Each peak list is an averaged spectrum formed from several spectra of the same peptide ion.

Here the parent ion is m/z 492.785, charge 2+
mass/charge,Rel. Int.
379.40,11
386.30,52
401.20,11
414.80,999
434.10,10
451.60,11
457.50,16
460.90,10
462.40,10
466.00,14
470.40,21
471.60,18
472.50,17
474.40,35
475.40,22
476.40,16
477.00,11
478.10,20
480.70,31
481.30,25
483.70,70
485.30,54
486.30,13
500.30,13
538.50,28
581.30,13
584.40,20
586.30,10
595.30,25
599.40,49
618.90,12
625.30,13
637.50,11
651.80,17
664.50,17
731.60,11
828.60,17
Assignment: GVPFVVPGGR
How sure: confident, 99%
Not ruled out: none
Monoisotopic mass: 983.5553 Da; Share of listed intensity explained: 68%; Cleavages seen: 4 of 9; Protein: Cytosolic neutral trehalase (ntp1, O42893); Protein positions: 274-283; Order not fixed by the main ion series: G1-V2, P3-F4, P7-R10
Explained peaks:
386.30,y4
414.80,y8^2
485.30,y5
486.30,y5 isotope
584.40,y6
599.40,b6

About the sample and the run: Organism of origin: Schizosaccharomyces pombe. Fragmentation by CID. The fragment scans are low resolution (about ±0.5 m/z).